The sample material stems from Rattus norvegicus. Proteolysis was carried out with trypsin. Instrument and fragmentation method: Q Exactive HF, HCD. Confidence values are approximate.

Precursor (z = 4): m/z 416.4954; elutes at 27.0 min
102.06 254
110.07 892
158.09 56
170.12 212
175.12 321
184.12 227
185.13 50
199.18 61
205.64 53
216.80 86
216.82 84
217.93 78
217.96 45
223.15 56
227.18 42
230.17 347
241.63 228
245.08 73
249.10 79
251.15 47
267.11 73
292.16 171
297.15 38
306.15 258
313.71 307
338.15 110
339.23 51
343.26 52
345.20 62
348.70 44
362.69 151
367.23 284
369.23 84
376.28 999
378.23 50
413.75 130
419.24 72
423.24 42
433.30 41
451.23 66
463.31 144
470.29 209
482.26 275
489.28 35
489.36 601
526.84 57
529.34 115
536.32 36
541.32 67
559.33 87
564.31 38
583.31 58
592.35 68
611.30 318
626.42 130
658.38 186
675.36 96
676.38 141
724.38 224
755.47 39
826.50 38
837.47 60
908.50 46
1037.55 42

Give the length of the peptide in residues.
It has 10 residues.

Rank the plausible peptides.
[TMT6plex]-HDELLAEHIK[TMT6plex] [99%]

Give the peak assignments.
{"102.06": "imm(E)", "110.07": "imm(H)", "184.12": "b1^2", "185.13": "internal LA", "199.18": "internal LL-CO", "223.15": "internal HI-CO", "227.18": "internal LL", "230.17": "tag ion", "241.63": "b2^2", "245.08": "internal DE", "249.10": "internal EH-H2O", "251.15": "internal HI", "267.11": "internal EH", "297.15": "b3-H2O^2", "306.15": "b3^2", "313.71": "y3^2", "338.15": "internal AEH", "339.23": "a1", "362.69": "b4^2", "367.23": "b1", "369.23": "y4-H2O^2", "376.28": "y1", "378.23": "y4^2", "413.75": "y5^2", "419.24": "b5^2", "451.23": "internal LAEH", "470.29": "y6^2", "482.26": "b2", "489.36": "y2", "526.84": "y7^2", "583.31": "a3", "611.30": "b3", "626.42": "y3", "724.38": "b4", "755.47": "y4", "826.50": "y5", "837.47": "b5", "908.50": "b6", "1037.55": "b7"}